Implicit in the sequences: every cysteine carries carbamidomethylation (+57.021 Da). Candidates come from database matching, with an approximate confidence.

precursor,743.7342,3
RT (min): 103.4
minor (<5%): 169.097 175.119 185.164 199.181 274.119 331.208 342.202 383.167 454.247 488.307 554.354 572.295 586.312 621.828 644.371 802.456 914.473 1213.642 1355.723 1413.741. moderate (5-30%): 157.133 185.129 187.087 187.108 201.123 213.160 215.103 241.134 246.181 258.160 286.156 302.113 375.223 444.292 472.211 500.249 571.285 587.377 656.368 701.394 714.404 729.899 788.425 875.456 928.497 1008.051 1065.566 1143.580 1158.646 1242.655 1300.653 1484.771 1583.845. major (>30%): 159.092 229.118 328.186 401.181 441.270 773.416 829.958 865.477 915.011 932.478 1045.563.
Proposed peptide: VDWVAISFVQRPEDVLEVK
Reliability: possible
Not ruled out: VDWVAISFVQRPEDVIEVK (possible)
Neutral mass: 2228.181 Da
Assigned peaks (first sequence): 157.133 is int AI-CO, 159.092 is imm. W, 185.129 is int AI, 185.164 is int VL-CO, 187.108 is a2, 201.123 is int IS, 213.160 is int VL, 215.103 is b2, 246.181 is y2, 258.160 is int WV-CO, 274.119 is int DW-CO, 286.156 is int WV, 302.113 is int DW, 342.202 is int VLE, 375.223 is y3, 383.167 is b3-H2O, 401.181 is b3, 488.307 is y4, 500.249 is b4, 571.285 is b5, 587.377 is y5, 656.368 is y11 2+, 729.899 is y12 2+, 773.416 is y13 2+, 829.958 is y14 2+, 865.477 is y15 2+, 915.011 is y16 2+, 928.497 is y8, 1008.051 is y17 2+, 1065.566 is y18 2+
Another precursor seems to contribute: DIVLIGSSGAELGVR/2 at m/z 743.42, with 175.119 is y1, 229.118 is b2, 328.186 is b3, 331.208 is y3, 441.270 is b4, 444.292 is y4, 554.354 is b5, 644.371 is y6, 701.394 is y7, 788.425 is y8, 875.456 is y9, 932.478 is y10, 1045.563 is y11, 1158.646 is y12

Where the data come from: The sample comes from Methylocystis hydrogenophila. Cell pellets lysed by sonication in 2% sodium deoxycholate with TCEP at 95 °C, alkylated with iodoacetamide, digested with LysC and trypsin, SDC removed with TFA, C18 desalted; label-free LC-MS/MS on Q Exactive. Proteolysis: trypsin. These spectra were measured on Q Exactive.